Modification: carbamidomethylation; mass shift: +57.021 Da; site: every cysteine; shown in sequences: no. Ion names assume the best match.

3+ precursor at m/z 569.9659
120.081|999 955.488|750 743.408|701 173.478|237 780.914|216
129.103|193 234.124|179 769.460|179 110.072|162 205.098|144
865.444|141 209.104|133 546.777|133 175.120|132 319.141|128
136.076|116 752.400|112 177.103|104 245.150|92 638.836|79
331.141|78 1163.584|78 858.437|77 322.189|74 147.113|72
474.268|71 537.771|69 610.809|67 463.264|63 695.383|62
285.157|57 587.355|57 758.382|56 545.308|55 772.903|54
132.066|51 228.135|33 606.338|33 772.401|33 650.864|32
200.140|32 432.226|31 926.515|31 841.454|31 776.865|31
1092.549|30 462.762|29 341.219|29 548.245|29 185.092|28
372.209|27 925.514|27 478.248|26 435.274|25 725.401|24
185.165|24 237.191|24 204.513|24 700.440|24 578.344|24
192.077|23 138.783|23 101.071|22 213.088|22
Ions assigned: 101.071 imm. Q | 110.072 imm. H | 120.081 imm. F | 175.120 y(1) | 177.103 a(2) | 185.092 internal PD-CO | 200.140 internal NL-CO | 205.098 b(2) | 209.104 internal AH | 213.088 internal PD | 228.135 internal NL | 285.157 internal GNL | 319.141 b(3) | 322.189 internal IAH | 341.219 internal NLI | 372.209 y(6)++ | 432.226 b(4) | 435.274 internal LIAH | 478.248 y(8)++ | 537.771 y(9)-H2O++ | 545.308 b(5) | 546.777 y(9)++ | 638.836 y(11)++ | 695.383 y(12)++ | 725.401 y(6)-H2O | 743.408 y(6) | 752.400 y(13)++ | 758.382 b(14)-H2O++ | 772.401 y(14)-NH3++ | 772.903 y(14)-NH3++ M+1 | 780.914 y(14)++ | 858.437 y(7) | 955.488 y(8) | 1092.549 y(9) | 1163.584 b(11)
Candidate peptides: {"FGNLIAHPDPTEIQR": "very high"}
Mods: none
Bond coverage: 11 of 14
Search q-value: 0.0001
Source protein: histidine kinase (DVU_0737, Q72E42)
Protein positions: 198-212
Neutral mass: 1706.876 Da

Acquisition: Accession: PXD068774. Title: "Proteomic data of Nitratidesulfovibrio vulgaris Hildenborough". Species: Nitratidesulfovibrio vulgaris str. Hildenborough. The sample: strain: Hildenborough DSM 644; material: whole cell pellet; treatment: no sulfamethoxazole; dose: 0 µM; medium: hydrogen, acetate, sulfate; time: day 31, late stationary phase; extract: tryptic digest of crude extract. Cleaved with trypsin. MS2 spectra: HCD, acquired on Orbitrap Fusion.